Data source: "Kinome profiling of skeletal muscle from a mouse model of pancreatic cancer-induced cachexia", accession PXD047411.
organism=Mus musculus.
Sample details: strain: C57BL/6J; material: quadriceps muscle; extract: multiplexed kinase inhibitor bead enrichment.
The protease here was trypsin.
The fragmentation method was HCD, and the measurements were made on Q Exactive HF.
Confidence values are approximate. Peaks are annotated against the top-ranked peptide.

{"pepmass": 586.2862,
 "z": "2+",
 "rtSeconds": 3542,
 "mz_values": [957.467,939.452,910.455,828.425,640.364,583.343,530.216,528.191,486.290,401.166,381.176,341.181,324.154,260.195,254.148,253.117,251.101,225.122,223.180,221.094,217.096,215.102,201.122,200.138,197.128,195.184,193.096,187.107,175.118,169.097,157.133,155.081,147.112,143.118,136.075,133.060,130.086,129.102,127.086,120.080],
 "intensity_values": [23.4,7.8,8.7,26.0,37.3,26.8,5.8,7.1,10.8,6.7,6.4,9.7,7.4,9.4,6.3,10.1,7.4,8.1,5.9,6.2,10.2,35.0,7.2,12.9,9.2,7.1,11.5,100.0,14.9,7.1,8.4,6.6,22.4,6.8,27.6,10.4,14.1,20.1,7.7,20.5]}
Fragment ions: y1 at 147.112; y2 at 260.195; y4 at 486.290; y5 at 583.343; y6 at 640.364; y8 at 828.425; y9 at 957.467; b2 at 215.102; b4 at 401.166; y1-H2O at 129.102; y1-NH3 at 130.086; y9-H2O at 939.452; a2 at 187.107; int GP-CO at 127.086; int GP at 155.081; int PPE at 324.154; int GPPE at 381.176
Interpretation: DVEGMGPPEIK - 0.99
Modified residues: none
Molecular formula: C50H82N12O18S
Calculated monoisotopic mass: 1170.5591 Da
Mass error: -1.0 ppm
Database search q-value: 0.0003
Protein match: Ryanodine receptor 1 (Ryr1, E9PZQ0)
Protein's organism: Mus musculus
Observed mass: 1170.558 Da